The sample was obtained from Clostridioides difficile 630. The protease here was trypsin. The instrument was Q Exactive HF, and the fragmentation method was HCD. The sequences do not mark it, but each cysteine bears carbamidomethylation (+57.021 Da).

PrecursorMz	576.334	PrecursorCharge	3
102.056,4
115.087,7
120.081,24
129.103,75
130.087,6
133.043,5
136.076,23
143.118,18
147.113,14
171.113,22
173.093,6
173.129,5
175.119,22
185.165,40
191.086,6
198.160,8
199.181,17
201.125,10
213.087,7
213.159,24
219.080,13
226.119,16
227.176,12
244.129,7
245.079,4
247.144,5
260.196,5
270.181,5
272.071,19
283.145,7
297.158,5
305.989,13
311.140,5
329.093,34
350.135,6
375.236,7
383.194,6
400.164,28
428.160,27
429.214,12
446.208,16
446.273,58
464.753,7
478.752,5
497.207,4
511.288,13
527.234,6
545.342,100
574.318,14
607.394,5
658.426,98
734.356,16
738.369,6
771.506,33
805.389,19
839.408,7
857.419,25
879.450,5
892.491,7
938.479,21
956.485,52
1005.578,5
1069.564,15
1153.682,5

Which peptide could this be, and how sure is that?
M(ox)ANLKPDAVIIVATVR [99%]

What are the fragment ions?
545.342 -> y5; 658.426 -> y6; 446.273 -> y4; 956.485 -> b9; 185.165 -> int VI-CO; 771.506 -> y7; 857.419 -> b8; 213.159 -> int VI; 171.113 -> int AV; 175.119 -> y1; 938.479 -> b9-H2O; 143.118 -> int AV-CO; 199.181 -> int II-CO; 446.208 -> b4; 1069.564 -> b10; 219.080 -> b2; 429.214 -> b8++; 227.176 -> int II; 201.125 -> int TV; 892.491 -> b9-CH4SO; 375.236 -> y3; 839.408 -> b8-H2O; 213.087 -> int PD; 191.086 -> a2; 383.194 -> int PDAV; 173.093 -> int AT; 478.752 -> b9++; 1005.578 -> b10-CH4SO; 173.129 -> int TV-CO

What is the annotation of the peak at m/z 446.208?
The signal at m/z 446.208 is annotated b4: the first 4 residues (MANL), charge 1+.

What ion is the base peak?
Identity of m/z 545.342: y5 - the last 5 residues (VATVR), charge 1+.

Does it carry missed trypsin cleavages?
There are none.

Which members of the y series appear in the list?
y1, y3, y4, y5, y6 and y7.